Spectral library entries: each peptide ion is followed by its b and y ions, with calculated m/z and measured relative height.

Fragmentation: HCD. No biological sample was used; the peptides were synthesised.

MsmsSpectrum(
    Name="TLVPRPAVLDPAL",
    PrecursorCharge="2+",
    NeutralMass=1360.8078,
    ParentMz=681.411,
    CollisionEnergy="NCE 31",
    mz=[132.102, 203.139, 215.139, 300.192, 314.207, 415.219, 524.811, 528.303, 531.819, 567.361, 580.345, 615.864, 735.451, 795.461, 834.520, 947.604, 1048.615, 1062.631, 1147.683, 1230.720],
    intensity=[5, 8, 57, 81, 12, 10, 3, 1, 4, 3, 5, 1, 2, 1, 10, 18, 33, 100, 6, 5],
    annotation=["y(1)+", "y(2)+", "b(2)+", "y(3)+", "b(3)+", "y(4)+", "y(10)++", "y(5)+", "b(10)++", "b(5)+", "b(11)++", "b(12)++", "b(7)+", "y(8)+", "b(8)+", "b(9)+", "y(10)+", "b(10)+", "y(11)+", "b(12)+"]
)

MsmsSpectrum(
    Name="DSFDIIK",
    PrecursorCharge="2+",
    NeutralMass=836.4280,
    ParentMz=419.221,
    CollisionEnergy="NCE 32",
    mz=[147.113, 203.066, 260.197, 318.192, 350.135, 361.708, 373.281, 465.162, 488.308, 578.246, 635.376, 722.408],
    intensity=[80, 43, 81, 5, 20, 2, 36, 14, 100, 2, 89, 15],
    annotation=["y(1)+", "b(2)+", "y(2)+", "y(5)++", "b(3)+", "y(6)++", "y(3)+", "b(4)+", "y(4)+", "b(5)+", "y(5)+", "y(6)+"]
)

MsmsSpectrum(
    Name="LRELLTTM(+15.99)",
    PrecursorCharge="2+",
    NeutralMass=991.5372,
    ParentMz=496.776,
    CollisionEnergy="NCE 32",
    mz=[166.053, 267.101, 270.192, 368.149, 399.235, 512.319, 625.403, 726.451, 827.499],
    intensity=[100, 44, 4, 6, 7, 20, 46, 27, 17],
    annotation=["y(1)+", "y(2)+", "b(2)+", "y(3)+", "b(3)+", "b(4)+", "b(5)+", "b(6)+", "b(7)+"]
)

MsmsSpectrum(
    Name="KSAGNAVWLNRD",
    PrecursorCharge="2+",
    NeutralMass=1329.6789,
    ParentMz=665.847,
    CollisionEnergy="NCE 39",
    mz=[216.134, 287.171, 290.146, 344.193, 404.189, 458.236, 517.273, 529.273, 628.341, 703.352, 802.421, 873.458, 987.501, 1041.548, 1044.522, 1115.559, 1202.591],
    intensity=[19, 8, 15, 6, 33, 4, 46, 8, 8, 100, 56, 48, 21, 4, 42, 62, 88],
    annotation=["b(2)+", "b(3)+", "y(2)+", "b(4)+", "y(3)+", "b(5)+", "y(4)+", "b(6)+", "b(7)+", "y(5)+", "y(6)+", "y(7)+", "y(8)+", "b(10)+", "y(9)+", "y(10)+", "y(11)+"]
)

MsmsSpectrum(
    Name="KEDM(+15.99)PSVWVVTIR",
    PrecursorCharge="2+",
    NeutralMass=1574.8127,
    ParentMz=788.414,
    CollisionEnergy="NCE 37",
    mz=[175.119, 258.145, 288.203, 373.172, 389.251, 488.319, 520.207, 528.814, 587.388, 773.467, 803.360, 872.535, 959.567, 989.440, 1056.620, 1088.508, 1203.655, 1318.682, 1447.725],
    intensity=[25, 7, 5, 12, 10, 12, 2, 2, 13, 33, 2, 12, 17, 1, 100, 1, 4, 2, 2],
    annotation=["y(1)+", "b(2)+", "y(2)+", "b(3)+", "y(3)+", "y(4)+", "b(4)+", "y(9)++", "y(5)+", "y(6)+", "b(7)+", "y(7)+", "y(8)+", "b(8)+", "y(9)+", "b(9)+", "y(10)+", "y(11)+", "y(12)+"]
)

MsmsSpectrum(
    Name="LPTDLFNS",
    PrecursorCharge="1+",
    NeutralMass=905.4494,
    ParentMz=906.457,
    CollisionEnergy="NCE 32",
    mz=[211.144, 220.093, 312.192, 367.161, 427.219, 540.303, 687.371, 696.320, 793.373, 801.414],
    intensity=[12, 4, 7, 2, 100, 32, 14, 1, 13, 9],
    annotation=["b(2)+", "y(2)+", "b(3)+", "y(3)+", "b(4)+", "b(5)+", "b(6)+", "y(6)+", "y(7)+", "b(7)+"]
)

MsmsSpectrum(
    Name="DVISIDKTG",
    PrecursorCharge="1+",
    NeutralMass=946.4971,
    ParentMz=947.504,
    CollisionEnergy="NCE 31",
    mz=[215.103, 305.182, 328.187, 415.219, 420.209, 528.303, 533.293, 620.325, 643.330, 733.409, 872.472],
    intensity=[100, 64, 71, 88, 48, 10, 24, 48, 12, 17, 72],
    annotation=["b(2)+", "y(3)+", "b(3)+", "b(4)+", "y(4)+", "b(5)+", "y(5)+", "y(6)+", "b(6)+", "y(7)+", "b(8)+"]
)

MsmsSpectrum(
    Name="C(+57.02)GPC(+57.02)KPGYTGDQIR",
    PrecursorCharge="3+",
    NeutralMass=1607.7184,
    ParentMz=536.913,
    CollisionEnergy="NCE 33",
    mz=[175.119, 218.059, 266.148, 288.203, 294.659, 315.112, 345.182, 350.649, 379.160, 416.262, 460.691, 475.143, 503.751, 511.215, 567.799, 588.310, 597.239, 603.238, 647.814, 689.358, 696.340, 724.851, 757.312, 852.421, 909.442, 920.375, 1006.495, 1134.590, 1294.621],
    intensity=[25, 51, 1, 7, 1, 42, 12, 3, 2, 41, 5, 11, 28, 2, 41, 91, 3, 5, 24, 71, 81, 45, 3, 10, 20, 5, 100, 7, 2],
    annotation=["y(1)+", "b(2)+", "y(4)++", "y(2)+", "y(5)++", "b(3)+", "y(6)++", "b(6)++", "b(7)++", "y(3)+", "b(8)++", "b(4)+", "y(9)++", "b(9)++", "y(10)++", "y(5)+", "b(11)++", "b(5)+", "y(11)++", "y(6)+", "y(12)++", "y(13)++", "b(7)+", "y(7)+", "y(8)+", "b(8)+", "y(9)+", "y(10)+", "y(11)+"]
)

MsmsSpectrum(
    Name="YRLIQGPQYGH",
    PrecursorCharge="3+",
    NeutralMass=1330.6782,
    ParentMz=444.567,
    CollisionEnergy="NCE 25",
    mz=[156.077, 213.098, 217.132, 273.674, 301.140, 320.172, 329.651, 337.703, 366.214, 376.162, 393.680, 414.740, 433.256, 478.769, 504.220, 546.340, 584.815, 601.273, 658.294, 674.398, 731.420, 786.353],
    intensity=[31, 21, 2, 4, 91, 13, 34, 16, 8, 56, 6, 6, 45, 1, 23, 100, 2, 56, 95, 40, 55, 3],
    annotation=["y(1)+", "y(2)+", "b(3)++", "b(4)++", "y(5)++", "b(2)+", "y(6)++", "b(5)++", "b(6)++", "y(3)+", "y(7)++", "b(7)++", "b(3)+", "b(8)++", "y(4)+", "b(4)+", "y(10)++", "y(5)+", "y(6)+", "b(5)+", "b(6)+", "y(7)+"]
)

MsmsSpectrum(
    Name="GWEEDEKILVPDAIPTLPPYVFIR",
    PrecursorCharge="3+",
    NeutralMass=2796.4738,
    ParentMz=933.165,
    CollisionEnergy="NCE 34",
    mz=[175.119, 244.108, 288.203, 373.151, 397.732, 435.271, 446.258, 502.193, 502.800, 534.340, 601.850, 617.220, 697.403, 746.263, 794.456, 874.358, 891.509, 987.442, 1002.520, 1004.593, 1100.526, 1105.641, 1199.594, 1202.693, 1315.777, 1482.711, 1595.795, 1598.894],
    intensity=[7, 11, 1, 3, 5, 3, 36, 3, 1, 3, 3, 2, 4, 5, 18, 2, 100, 14, 2, 10, 15, 8, 28, 98, 1, 6, 3, 2],
    annotation=["y(1)+", "b(2)+", "y(2)+", "b(3)+", "y(6)++", "y(3)+", "y(7)++", "b(4)+", "y(8)++", "y(4)+", "y(10)++", "b(5)+", "y(5)+", "b(6)+", "y(6)+", "b(7)+", "y(7)+", "b(8)+", "b(18)++", "y(8)+", "b(9)+", "y(9)+", "b(10)+", "y(10)+", "y(11)+", "b(13)+", "b(14)+", "y(14)+"]
)

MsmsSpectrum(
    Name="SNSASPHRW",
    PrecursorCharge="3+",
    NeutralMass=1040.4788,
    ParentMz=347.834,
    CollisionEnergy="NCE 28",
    mz=[202.082, 205.097, 249.632, 298.159, 341.675, 361.198, 377.193, 420.709, 498.257, 595.310, 682.342, 753.379],
    intensity=[23, 6, 14, 74, 45, 20, 8, 17, 30, 100, 55, 9],
    annotation=["b(2)+", "y(1)+", "y(3)++", "y(4)++", "y(5)++", "y(2)+", "y(6)++", "y(7)++", "y(3)+", "y(4)+", "y(5)+", "y(6)+"]
)

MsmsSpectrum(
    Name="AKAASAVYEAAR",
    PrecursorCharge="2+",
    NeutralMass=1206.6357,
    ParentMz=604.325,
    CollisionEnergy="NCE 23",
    mz=[175.119, 200.139, 246.156, 271.176, 300.179, 317.193, 342.214, 429.246, 446.236, 500.283, 504.759, 568.807, 599.351, 609.299, 708.367, 762.414, 779.405, 866.437, 891.457, 937.474, 962.494, 1008.511, 1033.531],
    intensity=[5, 79, 3, 24, 2, 8, 23, 12, 8, 15, 1, 28, 21, 37, 29, 4, 27, 48, 3, 39, 2, 100, 2],
    annotation=["y(1)+", "b(2)+", "y(2)+", "b(3)+", "b(7)++", "y(3)+", "b(4)+", "b(5)+", "y(4)+", "b(6)+", "y(10)++", "y(11)++", "b(7)+", "y(5)+", "y(6)+", "b(8)+", "y(7)+", "y(8)+", "b(9)+", "y(9)+", "b(10)+", "y(10)+", "b(11)+"]
)

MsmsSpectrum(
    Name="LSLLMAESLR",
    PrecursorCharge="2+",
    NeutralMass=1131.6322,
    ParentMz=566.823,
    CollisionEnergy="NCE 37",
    mz=[175.119, 201.123, 288.203, 314.207, 375.235, 427.292, 504.278, 575.315, 706.355, 819.439, 932.523, 1019.555],
    intensity=[17, 28, 3, 16, 18, 1, 13, 50, 100, 58, 22, 23],
    annotation=["y(1)+", "b(2)+", "y(2)+", "b(3)+", "y(3)+", "b(4)+", "y(4)+", "y(5)+", "y(6)+", "y(7)+", "y(8)+", "y(9)+"]
)

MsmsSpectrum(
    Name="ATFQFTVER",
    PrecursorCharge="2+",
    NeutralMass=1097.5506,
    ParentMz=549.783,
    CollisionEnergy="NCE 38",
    mz=[173.092, 175.119, 304.162, 403.230, 504.278, 651.346, 779.405, 926.473, 1027.521],
    intensity=[12, 41, 11, 17, 43, 100, 50, 36, 3],
    annotation=["b(2)+", "y(1)+", "y(2)+", "y(3)+", "y(4)+", "y(5)+", "y(6)+", "y(7)+", "y(8)+"]
)